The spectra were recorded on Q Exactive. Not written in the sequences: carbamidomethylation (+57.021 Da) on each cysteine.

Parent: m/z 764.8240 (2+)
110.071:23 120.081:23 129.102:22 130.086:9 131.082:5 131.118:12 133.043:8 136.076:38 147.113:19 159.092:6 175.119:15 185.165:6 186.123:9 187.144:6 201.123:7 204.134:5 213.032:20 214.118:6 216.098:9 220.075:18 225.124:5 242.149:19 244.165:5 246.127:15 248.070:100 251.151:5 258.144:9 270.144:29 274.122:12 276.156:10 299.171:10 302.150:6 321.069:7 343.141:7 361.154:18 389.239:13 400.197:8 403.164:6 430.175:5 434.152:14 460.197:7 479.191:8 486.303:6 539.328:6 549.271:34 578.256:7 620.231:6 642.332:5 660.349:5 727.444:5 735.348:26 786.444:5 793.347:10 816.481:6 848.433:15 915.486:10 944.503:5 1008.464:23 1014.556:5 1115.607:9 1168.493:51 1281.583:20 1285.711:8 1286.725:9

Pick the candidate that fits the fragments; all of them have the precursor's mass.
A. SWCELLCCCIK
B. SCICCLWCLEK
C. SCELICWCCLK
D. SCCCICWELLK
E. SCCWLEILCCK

Best fit: B

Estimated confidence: high, 99%
Matched peaks:
y1-H2O: 129.102
y1-NH3: 130.086
imm(C(cam)): 133.043
y1: 147.113
imm(W): 159.092
a2: 220.075
CI-CO internal: 246.127
b2: 248.070
y2-H2O: 258.144
CI internal: 274.122
y2: 276.156
CC internal: 321.069
b3-H2O: 343.141
b3: 361.154
y3: 389.239
CLE internal: 403.164
CIC internal: 434.152
CLW internal: 460.197
y4: 549.271
CCLW internal: 620.231
y5: 735.348
y6: 848.433
y7: 1008.464
y8: 1168.493
y9: 1281.583